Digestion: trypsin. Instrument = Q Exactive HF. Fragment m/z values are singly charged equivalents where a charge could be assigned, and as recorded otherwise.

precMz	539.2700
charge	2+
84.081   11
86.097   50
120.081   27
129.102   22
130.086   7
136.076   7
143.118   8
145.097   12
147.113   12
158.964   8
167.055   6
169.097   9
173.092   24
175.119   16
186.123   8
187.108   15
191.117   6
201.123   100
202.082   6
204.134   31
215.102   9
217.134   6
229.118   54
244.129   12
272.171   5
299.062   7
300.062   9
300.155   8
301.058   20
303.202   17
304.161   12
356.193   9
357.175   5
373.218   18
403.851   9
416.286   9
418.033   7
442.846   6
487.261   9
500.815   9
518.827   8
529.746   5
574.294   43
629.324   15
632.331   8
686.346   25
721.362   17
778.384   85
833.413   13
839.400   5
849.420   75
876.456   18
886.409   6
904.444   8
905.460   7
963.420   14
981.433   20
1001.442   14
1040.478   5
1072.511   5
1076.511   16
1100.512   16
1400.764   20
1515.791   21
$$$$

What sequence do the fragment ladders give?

Precursor at m/z 539.2700 and 2+, hence neutral mass 1076.525 Da.

y-ion series, C-terminus onward, starting at 19.018 (water plus a proton):
y1 175.119: +156.101 = R
y3 373.218: +198.099 = possibly P + T
y4 487.261: +114.043 = N
y5 574.294: +87.033 = S
y6 721.362: +147.068 = F
y7 778.384: +57.022 = G
y8 849.420: +71.036 = A
What is left from the last y ion to MH+: 228.11 = possibly D + L/I, or E + V, or M + P

The b-ion series, read from the N-terminus, with a start of 1.007 (one proton):
b2 229.118: +228.111 = possibly D + L/I, or E + V, or M + P
b3 300.155: +71.037 = A
b4 357.175: +57.020 = G

That gives [228.111 Da]AGFSN[198.099 Da]R; these steps do not settle the rest.

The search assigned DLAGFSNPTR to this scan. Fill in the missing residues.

228.111: DL, 228.111 by calculation
198.099: PT, 198.100 by calculation
Peptide mass: 1076.525 Da (calculated).

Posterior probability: 99%
Fragment annotation: y1 = 175.119; y3 = 373.218; y4 = 487.261; y5 = 574.294; y6 = 721.362; y7 = 778.384; y8 = 849.420; b2 = 229.118; b3 = 300.155; b4 = 357.175; y3-NH3 = 356.193; a2 = 201.123; internal SN = 202.082; Imm-L/I = 86.097; Imm-F = 120.081